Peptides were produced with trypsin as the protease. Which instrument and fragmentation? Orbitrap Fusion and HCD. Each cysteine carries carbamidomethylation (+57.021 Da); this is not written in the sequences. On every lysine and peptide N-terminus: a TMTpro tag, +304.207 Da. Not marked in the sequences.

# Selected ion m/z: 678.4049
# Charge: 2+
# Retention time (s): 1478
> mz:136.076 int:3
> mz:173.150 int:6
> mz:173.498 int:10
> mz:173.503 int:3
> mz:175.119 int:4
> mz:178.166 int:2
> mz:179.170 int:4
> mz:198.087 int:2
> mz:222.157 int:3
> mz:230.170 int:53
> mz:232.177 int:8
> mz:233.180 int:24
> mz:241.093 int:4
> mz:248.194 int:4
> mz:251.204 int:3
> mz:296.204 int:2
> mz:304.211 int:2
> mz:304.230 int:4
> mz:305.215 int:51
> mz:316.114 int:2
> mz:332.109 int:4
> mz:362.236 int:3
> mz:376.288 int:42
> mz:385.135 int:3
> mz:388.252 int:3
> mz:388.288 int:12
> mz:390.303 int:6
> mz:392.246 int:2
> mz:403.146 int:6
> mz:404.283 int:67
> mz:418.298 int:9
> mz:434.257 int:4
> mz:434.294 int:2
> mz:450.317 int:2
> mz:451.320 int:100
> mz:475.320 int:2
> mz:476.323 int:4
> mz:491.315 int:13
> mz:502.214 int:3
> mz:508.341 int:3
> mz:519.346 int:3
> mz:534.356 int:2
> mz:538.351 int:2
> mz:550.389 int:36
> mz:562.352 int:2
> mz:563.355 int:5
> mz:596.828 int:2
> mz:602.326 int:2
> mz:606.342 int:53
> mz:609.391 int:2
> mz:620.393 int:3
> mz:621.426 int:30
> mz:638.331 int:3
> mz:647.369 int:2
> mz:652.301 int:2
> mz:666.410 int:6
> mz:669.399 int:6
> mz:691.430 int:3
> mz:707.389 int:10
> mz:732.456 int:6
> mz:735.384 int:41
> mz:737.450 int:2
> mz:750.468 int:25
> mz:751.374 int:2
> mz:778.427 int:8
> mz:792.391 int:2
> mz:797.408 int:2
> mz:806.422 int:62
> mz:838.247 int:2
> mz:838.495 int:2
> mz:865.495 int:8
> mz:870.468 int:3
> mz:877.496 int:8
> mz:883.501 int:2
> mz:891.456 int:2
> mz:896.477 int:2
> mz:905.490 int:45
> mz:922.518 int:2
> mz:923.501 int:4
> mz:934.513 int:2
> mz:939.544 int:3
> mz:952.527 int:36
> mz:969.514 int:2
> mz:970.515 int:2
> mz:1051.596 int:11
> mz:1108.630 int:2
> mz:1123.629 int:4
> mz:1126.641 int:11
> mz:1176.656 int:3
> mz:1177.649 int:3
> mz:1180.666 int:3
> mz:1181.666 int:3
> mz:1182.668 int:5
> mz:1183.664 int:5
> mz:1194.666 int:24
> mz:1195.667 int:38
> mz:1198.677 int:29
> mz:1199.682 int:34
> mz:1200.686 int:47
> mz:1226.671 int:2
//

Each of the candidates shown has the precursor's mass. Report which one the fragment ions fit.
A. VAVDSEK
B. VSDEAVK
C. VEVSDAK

The peptide is VSDEAVK (B).

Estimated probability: 99%
Matched peaks:
cleaved tag 305.22
DEA internal 316.11
SDE internal 332.11
a1 376.29
SDEA internal 403.15
b1 404.28
y1-NH3 434.29
y1 451.32
b2 491.32
y2 550.39
b3 606.34
y3 621.43
precursor-H2O 2+ 669.40
a4 707.39
y4-H2O 732.46
b4 735.38
y4 750.47
a5 778.43
b5 806.42
y5 865.50
a6 877.50
b6 905.49
y6-H2O 934.51
y6 952.53